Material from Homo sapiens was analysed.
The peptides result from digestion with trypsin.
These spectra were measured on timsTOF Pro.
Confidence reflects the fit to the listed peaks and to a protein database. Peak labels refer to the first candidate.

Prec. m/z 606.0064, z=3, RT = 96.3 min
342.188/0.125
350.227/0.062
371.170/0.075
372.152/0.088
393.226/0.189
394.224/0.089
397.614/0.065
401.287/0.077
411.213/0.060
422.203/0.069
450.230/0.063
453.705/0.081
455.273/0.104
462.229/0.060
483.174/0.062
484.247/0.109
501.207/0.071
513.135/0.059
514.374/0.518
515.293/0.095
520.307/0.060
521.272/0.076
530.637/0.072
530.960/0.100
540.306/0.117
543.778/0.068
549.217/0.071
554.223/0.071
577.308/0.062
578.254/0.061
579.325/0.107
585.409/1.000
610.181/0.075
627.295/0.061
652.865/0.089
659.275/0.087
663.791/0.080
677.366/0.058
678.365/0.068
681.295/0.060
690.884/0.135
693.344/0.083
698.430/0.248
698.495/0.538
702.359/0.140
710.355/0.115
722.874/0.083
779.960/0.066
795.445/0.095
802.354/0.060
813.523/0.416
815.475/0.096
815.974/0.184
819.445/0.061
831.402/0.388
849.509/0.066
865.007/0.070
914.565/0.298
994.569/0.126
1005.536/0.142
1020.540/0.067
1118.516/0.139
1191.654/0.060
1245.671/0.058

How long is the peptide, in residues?
17 residues.

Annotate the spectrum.
internal-QGGQ (371.170), internal-GGQE (372.152), y3 (401.287), y4 (514.374), y5 (585.409), y6 (698.495), b7 (702.359), y7 (813.523), b8 (831.402), y8 (914.565), b11 (1118.516)

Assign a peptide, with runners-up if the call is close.
AFLQGGQEATDIALLLR [99%]

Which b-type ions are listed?
b7, b8 and b11.

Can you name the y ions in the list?
y3, y4, y5, y6, y7 and y8.

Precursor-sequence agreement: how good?
Theoretical m/z = 606.0036, thus error = +4.6 ppm.